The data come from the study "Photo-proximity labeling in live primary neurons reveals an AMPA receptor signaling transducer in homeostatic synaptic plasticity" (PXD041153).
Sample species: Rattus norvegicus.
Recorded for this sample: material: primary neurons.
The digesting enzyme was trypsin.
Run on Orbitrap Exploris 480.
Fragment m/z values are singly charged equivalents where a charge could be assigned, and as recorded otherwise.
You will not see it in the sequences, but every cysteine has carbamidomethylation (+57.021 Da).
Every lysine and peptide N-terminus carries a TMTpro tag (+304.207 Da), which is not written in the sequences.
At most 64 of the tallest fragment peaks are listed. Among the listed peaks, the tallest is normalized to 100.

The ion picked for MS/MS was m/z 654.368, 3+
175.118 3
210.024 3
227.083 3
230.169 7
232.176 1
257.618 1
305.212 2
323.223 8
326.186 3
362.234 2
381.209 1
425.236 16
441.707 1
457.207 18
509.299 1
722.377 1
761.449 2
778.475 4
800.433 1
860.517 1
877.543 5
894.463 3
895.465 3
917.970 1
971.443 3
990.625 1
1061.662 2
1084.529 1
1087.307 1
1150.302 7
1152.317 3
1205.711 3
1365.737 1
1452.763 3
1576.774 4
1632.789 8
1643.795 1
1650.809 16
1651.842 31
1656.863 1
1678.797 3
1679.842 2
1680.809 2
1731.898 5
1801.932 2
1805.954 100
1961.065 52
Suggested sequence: GFSCGSAIVGGGKR
Certainty: 0.90
Calculated mass: 1960.0810 Da
Share of listed intensity explained: 26%
Order taken from the database: G5-S6, G10-K13
Ion assignments: 175.118 y1; 778.475 y5; 877.543 y6; 990.625 y7; 1061.662 y8; 1205.711 y10; 1365.737 y11; 1452.763 y12; 800.433 y13 2+; 362.234 b1; 509.299 b2; 971.443 b7; 1084.529 b8; 761.449 y5-NH3; 860.517 y6-NH3; 1961.065 precursor; 305.212 cleaved tag